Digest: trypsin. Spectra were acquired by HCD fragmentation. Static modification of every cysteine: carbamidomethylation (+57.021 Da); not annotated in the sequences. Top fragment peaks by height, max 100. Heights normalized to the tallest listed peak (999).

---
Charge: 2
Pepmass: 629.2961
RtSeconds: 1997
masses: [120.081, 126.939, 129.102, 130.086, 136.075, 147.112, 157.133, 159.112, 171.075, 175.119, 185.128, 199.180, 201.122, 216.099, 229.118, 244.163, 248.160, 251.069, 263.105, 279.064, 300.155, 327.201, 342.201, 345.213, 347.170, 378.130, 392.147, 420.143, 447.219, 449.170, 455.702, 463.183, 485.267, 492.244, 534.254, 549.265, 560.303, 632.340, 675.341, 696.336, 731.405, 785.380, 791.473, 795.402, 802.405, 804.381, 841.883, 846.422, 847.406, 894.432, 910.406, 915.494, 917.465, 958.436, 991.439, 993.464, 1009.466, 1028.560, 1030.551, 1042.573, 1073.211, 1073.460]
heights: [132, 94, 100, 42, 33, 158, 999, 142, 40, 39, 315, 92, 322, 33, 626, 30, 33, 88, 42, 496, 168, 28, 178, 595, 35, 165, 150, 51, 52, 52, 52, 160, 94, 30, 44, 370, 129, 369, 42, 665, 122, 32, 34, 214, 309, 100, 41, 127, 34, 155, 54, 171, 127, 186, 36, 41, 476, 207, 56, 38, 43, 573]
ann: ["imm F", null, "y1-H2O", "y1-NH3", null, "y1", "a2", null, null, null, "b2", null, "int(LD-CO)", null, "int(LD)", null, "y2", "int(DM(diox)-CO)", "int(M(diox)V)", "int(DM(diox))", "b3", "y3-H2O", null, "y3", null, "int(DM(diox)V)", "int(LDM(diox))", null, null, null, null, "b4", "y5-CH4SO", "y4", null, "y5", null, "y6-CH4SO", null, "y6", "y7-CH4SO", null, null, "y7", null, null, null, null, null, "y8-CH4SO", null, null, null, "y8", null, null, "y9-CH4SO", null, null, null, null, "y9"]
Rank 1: ALDM(diox)VFGM(ox)PTK (confidence 90%)
Mods: dioxidation on M4 and oxidation on M8
Calculated monoisotopic mass: 1256.5781 Da
Bonds covered: 9 of 10
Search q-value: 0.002
Organism: Stylophora pistillata
Observed mass: 1256.578 Da
Residues whose order the peaks leave open: A1-L2